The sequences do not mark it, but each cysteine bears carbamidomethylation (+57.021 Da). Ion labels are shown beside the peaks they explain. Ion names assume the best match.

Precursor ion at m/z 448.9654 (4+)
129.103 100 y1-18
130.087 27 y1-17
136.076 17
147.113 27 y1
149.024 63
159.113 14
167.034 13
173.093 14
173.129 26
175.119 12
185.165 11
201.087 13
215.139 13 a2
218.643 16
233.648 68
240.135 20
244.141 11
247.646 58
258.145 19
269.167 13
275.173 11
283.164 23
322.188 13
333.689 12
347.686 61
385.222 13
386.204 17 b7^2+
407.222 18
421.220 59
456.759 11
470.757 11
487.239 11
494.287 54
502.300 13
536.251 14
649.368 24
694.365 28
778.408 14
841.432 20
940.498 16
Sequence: LEEAEKAADESERGMK
Confidence: 60%

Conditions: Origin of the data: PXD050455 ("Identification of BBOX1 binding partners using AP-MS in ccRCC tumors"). Source species: Homo sapiens. Digestion: trypsin. MS/MS on Q Exactive HF, fragmentation by HCD.